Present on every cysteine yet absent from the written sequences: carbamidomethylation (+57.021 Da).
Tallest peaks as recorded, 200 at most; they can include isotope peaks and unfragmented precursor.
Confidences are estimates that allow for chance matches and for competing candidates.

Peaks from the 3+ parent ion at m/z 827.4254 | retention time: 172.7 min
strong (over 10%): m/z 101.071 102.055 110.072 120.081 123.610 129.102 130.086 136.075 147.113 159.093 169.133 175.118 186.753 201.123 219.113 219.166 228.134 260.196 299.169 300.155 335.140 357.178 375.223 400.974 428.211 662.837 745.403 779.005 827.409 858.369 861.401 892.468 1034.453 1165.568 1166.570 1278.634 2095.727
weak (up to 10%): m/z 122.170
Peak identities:
147.113,y1
260.196,y2
375.223,y3
745.403,y6
892.468,y7
1165.568,y10
1278.634,y11
228.134,b2
357.178,b3
428.211,b4
861.401,b8
129.102,y1-H2O
130.086,y1-NH3
219.113,internal-AF
300.155,internal-EAV
101.071,Imm-Q
102.055,Imm-E
120.081,Imm-F
136.075,Imm-Y
1166.570,y10 isotope
Possible sequences:
#1 VQEAVNYGLQ(deam)VLDSAFEQLDIK (70%)
#2 VQEAVN(deam)YGLQVLDSAFEQLDIK (15%)
#3 VQEAVNYGLQVLDSAFEQLDIK picked at isotope +1 (10%)
Observed mass: 2479.254 Da

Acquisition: This one is from Homo sapiens. Sample details: strain: primary erythroid progenitor (CFU-E) cells; material: whole cell lysate; clinical group: healthy donor; treatment: unstimulated, growth factor deprived; method: label-free LC-MS/MS, Q Exactive. Digest: trypsin. Fragmentation | HCD.